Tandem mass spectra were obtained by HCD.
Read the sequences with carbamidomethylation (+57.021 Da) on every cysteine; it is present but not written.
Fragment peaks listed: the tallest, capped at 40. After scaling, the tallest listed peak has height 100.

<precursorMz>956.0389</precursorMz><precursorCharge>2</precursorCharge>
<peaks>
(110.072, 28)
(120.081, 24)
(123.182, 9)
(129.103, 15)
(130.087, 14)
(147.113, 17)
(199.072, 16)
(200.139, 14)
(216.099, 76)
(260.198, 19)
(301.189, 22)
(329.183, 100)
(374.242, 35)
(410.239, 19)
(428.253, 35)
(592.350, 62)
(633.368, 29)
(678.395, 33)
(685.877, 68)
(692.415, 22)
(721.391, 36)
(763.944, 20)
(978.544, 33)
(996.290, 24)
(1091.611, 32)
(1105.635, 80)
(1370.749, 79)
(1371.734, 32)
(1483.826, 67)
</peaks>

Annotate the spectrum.
147.113 y1
260.198 y2
374.242 y3
592.350 y5
721.391 y6
1105.635 y10
1370.749 y12
685.877 y12^2+
1483.826 y13
216.099 b2
329.183 b3
428.253 b4
678.395 b6
978.544 b9
129.103 y1-18
130.087 y1-17
199.072 b2-17
410.239 b4-18
301.189 a3
110.072 immonium H
120.081 immonium F

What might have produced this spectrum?
NTLVLHQTALVEAFNLK
How sure: 99%
Next best: n/a

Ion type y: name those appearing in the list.
y1, y2, y3, y5, y6, y10, y12 and y13.

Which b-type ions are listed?
b2, b3, b4, b6 and b9.

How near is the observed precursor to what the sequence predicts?
theoretical_mz=956.0386; error=+0.4 ppm.